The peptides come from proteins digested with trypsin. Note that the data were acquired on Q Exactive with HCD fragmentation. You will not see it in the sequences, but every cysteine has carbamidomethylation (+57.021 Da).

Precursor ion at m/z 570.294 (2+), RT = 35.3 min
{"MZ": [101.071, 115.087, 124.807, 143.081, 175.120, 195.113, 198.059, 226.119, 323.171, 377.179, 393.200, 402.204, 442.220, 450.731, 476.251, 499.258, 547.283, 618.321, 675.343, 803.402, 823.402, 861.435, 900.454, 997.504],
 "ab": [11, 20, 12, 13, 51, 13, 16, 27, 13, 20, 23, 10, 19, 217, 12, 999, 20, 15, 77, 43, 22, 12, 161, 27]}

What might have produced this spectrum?
1. AAPPQGAAVSDR [0.99]

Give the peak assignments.
| m/z | ion |
|---|---|
| 499.258 | y10(2+) |
| 450.731 | y9(2+) |
| 900.454 | y9 |
| 675.343 | y7 |
| 175.120 | y1 |
| 803.402 | y8 |
| 226.119 | internal PQ |
| 997.504 | y10 |
| 393.200 | y8-H2O(2+) |
| 547.283 | y5 |
| 377.179 | y3 |
| 115.087 | a2 |
| 442.220 | y9-NH3(2+) |
| 618.321 | y6 |
| 143.081 | b2 |
| 323.171 | internal PPQ |
| 195.113 | internal PP |
| 476.251 | y4 |
| 101.071 | Imm-Q |
| 402.204 | y8(2+) |

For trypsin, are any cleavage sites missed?
No missed sites.

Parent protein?
Ribosomal oxygenase 1 (RIOX1, Q5ZMM1, Gallus gallus), residues 63 to 74.